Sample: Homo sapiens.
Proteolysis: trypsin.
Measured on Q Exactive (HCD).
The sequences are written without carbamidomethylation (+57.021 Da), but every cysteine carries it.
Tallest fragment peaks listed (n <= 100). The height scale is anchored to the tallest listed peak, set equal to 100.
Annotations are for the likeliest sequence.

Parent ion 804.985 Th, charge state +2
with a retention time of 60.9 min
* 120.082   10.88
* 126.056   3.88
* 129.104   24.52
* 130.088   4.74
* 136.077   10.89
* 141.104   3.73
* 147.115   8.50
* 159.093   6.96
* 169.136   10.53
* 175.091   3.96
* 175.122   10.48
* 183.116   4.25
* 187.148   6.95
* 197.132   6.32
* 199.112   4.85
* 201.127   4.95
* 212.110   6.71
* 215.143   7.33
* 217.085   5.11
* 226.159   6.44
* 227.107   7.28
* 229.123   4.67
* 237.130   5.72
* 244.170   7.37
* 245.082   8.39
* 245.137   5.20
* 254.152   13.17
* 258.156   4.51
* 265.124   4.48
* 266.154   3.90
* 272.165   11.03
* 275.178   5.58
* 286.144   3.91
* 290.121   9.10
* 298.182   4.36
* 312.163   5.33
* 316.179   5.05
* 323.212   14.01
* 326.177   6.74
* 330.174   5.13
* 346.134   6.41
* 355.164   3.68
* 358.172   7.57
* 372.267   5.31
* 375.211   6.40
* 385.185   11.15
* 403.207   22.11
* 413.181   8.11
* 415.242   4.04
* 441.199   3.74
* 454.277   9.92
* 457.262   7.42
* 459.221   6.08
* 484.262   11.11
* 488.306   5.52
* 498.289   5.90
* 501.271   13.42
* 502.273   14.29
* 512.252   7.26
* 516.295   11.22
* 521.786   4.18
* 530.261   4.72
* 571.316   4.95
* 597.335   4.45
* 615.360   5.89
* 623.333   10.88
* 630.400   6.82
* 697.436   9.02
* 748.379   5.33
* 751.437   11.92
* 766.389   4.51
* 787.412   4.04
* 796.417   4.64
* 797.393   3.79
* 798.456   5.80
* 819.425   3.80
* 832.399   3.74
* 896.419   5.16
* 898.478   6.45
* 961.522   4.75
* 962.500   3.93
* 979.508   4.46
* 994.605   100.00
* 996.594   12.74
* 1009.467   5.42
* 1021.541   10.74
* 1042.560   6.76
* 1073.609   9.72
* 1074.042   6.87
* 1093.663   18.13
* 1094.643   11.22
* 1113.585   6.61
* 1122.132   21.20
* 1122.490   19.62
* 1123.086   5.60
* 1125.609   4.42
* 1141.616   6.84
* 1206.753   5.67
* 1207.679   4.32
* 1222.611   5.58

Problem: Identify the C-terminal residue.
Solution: Lysine, K.

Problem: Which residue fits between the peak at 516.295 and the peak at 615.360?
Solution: The interval measures 99.065 and matches valine (V), residue mass 99.068.

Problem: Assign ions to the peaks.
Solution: 147.115 y1; 244.170 y2; 372.267 y3; 697.436 y6; 994.605 y9; 1093.663 y10; 1206.753 y11; 201.127 b2; 272.165 b3; 403.207 b4; 516.295 b5; 615.360 b6; 129.104 y1-18; 130.088 y1-17; 226.159 y2-18; 183.116 b2-18; 254.152 b3-18; 498.289 b5-18; 375.211 a4; 290.121 int. SAM; 298.182 int. PVT; 326.177 int. PEV; 415.242 int. AMLV

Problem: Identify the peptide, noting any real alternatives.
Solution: LSAMLVPVTPEVKPK
Certainty: 0.99

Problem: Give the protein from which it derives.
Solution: High mobility group nucleosome-binding domain-containing protein 5 (HMGN5, P82970), residues 23 to 37.

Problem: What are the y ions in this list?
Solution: y1, y2, y3, y6, y9, y10 and y11.